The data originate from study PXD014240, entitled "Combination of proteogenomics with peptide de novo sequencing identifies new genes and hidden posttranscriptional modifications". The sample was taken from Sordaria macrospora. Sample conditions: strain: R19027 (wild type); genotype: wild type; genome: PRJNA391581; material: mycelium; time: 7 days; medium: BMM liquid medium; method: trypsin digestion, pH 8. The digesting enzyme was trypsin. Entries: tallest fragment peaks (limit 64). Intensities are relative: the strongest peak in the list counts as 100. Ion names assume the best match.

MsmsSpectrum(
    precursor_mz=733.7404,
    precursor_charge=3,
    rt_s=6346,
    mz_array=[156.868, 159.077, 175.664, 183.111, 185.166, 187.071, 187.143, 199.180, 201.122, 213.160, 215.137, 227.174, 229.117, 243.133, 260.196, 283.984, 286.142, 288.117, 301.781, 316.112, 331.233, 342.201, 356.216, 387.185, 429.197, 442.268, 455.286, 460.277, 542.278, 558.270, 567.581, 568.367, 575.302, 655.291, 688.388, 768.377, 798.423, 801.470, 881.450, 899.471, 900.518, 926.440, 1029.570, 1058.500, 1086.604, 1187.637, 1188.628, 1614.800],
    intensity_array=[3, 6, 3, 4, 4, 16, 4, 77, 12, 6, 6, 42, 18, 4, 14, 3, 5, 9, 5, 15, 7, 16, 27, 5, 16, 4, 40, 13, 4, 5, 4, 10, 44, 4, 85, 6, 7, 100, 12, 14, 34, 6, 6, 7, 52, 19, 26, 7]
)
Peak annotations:
159.077 internal-TG
185.166 internal-VI-CO
187.071 internal-GE
187.143 internal-TL-CO
199.180 a2
201.122 internal-EV-CO
213.160 internal-VI
215.137 internal-TL
227.174 b2
229.117 internal-EV
243.133 internal-IE
260.196 y2
288.117 internal-TGE
316.112 internal-DEA
331.233 y3
342.201 internal-IEV
356.216 b3
387.185 internal-TGEV
429.197 internal-LDEA
442.268 y4-H2O
455.286 b4
460.277 y4
558.270 y5-NH3
568.367 b5
575.302 y5
688.388 y6
798.423 b7
801.470 y7
881.450 b8-H2O
899.471 b8
1029.570 y9
1086.604 y10
1187.637 y11
1614.800 y15-NH3
Interpretation: IIEVIDDTLTGEVLLDEALK
Assignment confidence: very high, 99%
Monoisotopic mass: 2198.1933 Da; Precursor mass error: +2.7 ppm; Bond coverage: 15 of 19; Organism: Sordaria macrospora; Residues whose order the peaks leave open: E12-V13, L19-K20